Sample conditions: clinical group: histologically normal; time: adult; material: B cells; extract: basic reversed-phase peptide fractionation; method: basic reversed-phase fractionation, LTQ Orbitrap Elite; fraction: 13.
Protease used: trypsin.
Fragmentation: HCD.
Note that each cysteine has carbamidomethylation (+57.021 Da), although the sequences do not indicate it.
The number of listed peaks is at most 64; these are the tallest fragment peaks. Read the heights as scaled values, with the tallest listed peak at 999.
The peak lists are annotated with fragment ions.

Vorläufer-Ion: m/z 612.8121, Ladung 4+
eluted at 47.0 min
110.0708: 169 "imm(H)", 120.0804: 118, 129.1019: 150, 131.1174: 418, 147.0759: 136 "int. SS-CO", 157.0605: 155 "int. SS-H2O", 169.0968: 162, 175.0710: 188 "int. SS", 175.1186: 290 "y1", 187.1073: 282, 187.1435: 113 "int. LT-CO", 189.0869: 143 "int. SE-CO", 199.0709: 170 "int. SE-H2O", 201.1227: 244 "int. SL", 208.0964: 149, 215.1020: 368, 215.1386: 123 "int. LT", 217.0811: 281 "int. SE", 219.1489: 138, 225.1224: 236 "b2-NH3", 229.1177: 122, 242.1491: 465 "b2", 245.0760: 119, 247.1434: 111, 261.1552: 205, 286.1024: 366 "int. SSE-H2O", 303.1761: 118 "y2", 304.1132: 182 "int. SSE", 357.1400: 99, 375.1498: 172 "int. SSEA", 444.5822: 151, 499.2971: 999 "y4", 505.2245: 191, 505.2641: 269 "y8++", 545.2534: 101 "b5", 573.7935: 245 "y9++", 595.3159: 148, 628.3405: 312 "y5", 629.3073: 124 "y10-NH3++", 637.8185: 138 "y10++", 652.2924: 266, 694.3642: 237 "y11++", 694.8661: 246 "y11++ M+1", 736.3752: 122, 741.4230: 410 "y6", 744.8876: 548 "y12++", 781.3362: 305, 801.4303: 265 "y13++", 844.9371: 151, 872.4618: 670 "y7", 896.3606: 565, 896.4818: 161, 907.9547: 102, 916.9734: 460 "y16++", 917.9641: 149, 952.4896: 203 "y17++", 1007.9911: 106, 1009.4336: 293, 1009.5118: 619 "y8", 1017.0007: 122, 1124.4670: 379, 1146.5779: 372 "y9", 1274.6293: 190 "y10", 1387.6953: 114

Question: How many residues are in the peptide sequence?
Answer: Its length is 22 residues.

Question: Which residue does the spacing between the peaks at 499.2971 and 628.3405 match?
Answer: Spacing 129.0434 -> glutamate (E), residue mass 129.0426.

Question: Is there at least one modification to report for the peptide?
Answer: No, none to report.

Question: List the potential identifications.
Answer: IQSSEASGSLTLQHHMLEPVQR
How sure: 99%
Other candidates: none